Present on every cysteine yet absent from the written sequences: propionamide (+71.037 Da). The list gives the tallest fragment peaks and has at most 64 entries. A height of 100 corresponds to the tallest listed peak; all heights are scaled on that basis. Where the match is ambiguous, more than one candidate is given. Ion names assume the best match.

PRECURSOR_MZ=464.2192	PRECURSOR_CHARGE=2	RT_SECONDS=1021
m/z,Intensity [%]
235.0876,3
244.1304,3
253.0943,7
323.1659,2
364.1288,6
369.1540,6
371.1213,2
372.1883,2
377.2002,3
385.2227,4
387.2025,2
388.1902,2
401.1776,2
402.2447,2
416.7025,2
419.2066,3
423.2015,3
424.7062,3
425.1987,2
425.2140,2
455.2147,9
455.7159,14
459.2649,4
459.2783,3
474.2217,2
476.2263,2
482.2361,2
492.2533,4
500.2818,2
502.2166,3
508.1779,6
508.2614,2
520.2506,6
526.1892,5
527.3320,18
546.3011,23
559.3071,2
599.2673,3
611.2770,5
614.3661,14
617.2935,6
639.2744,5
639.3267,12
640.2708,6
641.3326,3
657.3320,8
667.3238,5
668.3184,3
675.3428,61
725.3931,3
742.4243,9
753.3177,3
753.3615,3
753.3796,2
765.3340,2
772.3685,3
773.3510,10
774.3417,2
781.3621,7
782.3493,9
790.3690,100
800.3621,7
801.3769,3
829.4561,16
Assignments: y3 +LNR 402.24; y4 +G 459.26; y5 +S 546.30; y6 +E 675.34; y7 +D 790.37; b2 +HD 253.09; b4^2 +ES 235.09; b5 +G 526.19; b6 +L 639.27; b7 +N 753.32; y3-NH3 385.22; y6-H2O 657.33; b3-H2O 364.13; b5-H2O 508.18; a6 611.28; precursor-H2O^2 455.21; internal-SGLN 372.19
Top hit: HDESGLNR
ID confidence: almost certain
Elemental formula: C36H58N14O15
Calculated mass: 926.4206 Da
Error: +3.5 ppm
Bond coverage: 7 of 7
Protein: Septin-2 (SEPTIN2, Q15019)
Position in protein: 131-138
Neutral mass: 926.424 Da

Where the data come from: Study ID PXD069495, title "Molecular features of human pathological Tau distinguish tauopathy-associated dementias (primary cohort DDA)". This sample is of Homo sapiens origin. Conditions of this sample: material: cerebral cortex; clinical group: chronic traumatic encephalopathy; extract: sarkosyl-insoluble fraction. The protease used was trypsin. The mass spectrometer was timsTOF Pro.